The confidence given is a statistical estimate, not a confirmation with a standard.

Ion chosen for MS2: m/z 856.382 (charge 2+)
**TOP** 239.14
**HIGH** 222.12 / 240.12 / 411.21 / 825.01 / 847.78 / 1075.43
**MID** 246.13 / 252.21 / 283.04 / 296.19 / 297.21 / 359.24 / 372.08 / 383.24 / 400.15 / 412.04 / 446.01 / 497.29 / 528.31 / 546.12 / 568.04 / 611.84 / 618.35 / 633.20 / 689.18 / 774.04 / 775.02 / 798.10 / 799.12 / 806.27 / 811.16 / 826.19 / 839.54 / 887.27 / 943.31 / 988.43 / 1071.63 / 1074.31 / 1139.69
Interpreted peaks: 222.12 is b2-17; 239.14 is b2; 246.13 is y2; 296.19 is b3; 359.24 is y3; 383.24 is a4; 411.21 is b4; 412.04 is b4 isotope; 618.35 is y5; 633.20 is a6
Leading candidate: THGDYSTNM(ox)AMQLAR
Estimated confidence: 95%
Modifications: oxidation on M9
Molecular formula: C69H110N22O25S2
Calculated mass: 1710.7454 Da
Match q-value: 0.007
Species: Bacillus subtilis
Precursor neutral mass: 1710.749 Da
Stretches of unproven order: T1-H2, Y5-A10, M11-Q12, A14-R15

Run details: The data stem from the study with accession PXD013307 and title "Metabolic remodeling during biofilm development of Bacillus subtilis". The sample is from Bacillus subtilis subsp. subtilis NCIB 3610 = ATCC 6051 = DSM 10. Sample details: strain: NCIB 3610; material: pellicle biofilm cells; time: 28 h. Enzymatic digestion was performed using trypsin. The fragmentation method was HCD. Fragment m/z values are accurate only to about 0.5.